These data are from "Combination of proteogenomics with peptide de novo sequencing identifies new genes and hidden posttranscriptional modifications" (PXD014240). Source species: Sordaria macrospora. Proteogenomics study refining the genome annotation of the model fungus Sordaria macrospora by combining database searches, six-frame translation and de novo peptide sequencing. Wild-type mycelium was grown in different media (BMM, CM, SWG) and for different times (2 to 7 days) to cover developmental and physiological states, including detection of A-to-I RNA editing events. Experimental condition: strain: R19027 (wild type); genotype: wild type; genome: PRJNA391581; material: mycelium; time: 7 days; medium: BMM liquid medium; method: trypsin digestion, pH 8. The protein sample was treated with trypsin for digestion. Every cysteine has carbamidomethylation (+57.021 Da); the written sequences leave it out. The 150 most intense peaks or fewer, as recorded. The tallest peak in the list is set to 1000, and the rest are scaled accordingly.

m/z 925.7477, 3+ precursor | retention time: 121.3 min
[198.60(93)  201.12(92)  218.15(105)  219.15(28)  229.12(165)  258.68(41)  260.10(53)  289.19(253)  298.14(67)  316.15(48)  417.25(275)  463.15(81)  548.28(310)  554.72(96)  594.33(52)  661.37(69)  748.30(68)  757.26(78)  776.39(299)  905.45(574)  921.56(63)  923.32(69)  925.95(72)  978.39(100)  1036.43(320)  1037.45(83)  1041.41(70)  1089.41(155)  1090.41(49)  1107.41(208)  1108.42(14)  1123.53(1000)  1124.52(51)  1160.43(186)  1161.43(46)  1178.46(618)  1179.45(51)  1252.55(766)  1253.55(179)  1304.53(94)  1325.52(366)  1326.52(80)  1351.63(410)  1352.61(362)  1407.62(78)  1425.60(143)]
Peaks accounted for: 218.15 -> y2 +AK, 289.19 -> y3 +A, 417.25 -> y4 +Q, 548.28 -> y5 +M, 661.37 -> y6 +L, 776.39 -> y7 +D, 905.45 -> y8 +E, 1123.53 -> y10 +SM, 1252.55 -> y11 +E, 1351.63 -> y12 +V, 1107.41 -> b11, 1178.46 -> b12 +A, 1325.52 -> b13 +F, 201.12 -> y2-NH3, 757.26 -> b7-H2O, 1089.41 -> b11-H2O, 1160.43 -> b12-H2O, 229.12 -> internal VE, 260.10 -> internal MQ, 298.14 -> internal VES-H2O, 316.15 -> internal VES, 463.15 -> internal SMED, 1090.41 -> b11-H2O M+1, 1108.42 -> b11 M+1, 1124.52 -> y10 M+1, 1161.43 -> b12-H2O M+1, 1179.45 -> b12 M+1, 1253.55 -> y11 M+1, 1326.52 -> b13 M+1
Top candidate: EASNEDEFGGAAFVVESMEDLMQAAK - fairly confident, 90%
PTMs: none
Elemental formula: C117H179N29O45S2
Matched intensity: 78%
Bond coverage: 13 of 25
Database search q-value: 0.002
Protein match: VOC domain-containing protein (SMACR_03010, A0A8S8ZFN0)
Position in protein: 65-90
Species: Sordaria macrospora
Measured neutral mass: 2774.221 Da
Specificity: one end was not made by the enzyme
Order not shown by the fragments: E1-A11, S17-M18, A25-K26